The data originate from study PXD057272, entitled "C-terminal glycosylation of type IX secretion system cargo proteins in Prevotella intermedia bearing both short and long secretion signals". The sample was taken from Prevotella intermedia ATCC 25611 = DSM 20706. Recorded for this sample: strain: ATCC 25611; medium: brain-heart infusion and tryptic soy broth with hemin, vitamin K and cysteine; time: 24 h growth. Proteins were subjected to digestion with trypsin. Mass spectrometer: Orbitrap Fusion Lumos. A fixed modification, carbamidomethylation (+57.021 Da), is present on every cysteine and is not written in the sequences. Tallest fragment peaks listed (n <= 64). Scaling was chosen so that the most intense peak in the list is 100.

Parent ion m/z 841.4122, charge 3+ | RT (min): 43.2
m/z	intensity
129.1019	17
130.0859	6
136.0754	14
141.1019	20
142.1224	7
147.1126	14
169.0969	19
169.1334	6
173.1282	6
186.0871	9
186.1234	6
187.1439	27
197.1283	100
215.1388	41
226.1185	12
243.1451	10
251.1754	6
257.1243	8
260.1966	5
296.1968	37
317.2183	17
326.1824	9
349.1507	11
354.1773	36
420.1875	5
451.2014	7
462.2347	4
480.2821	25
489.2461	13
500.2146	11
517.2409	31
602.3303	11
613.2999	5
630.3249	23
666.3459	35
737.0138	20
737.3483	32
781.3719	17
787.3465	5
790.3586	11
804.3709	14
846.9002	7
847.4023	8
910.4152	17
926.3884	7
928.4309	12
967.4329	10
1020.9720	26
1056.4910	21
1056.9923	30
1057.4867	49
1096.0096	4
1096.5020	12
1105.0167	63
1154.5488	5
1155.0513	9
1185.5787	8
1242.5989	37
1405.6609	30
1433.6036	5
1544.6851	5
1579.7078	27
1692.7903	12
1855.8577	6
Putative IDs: not identified
Measured neutral mass: 2521.215 Da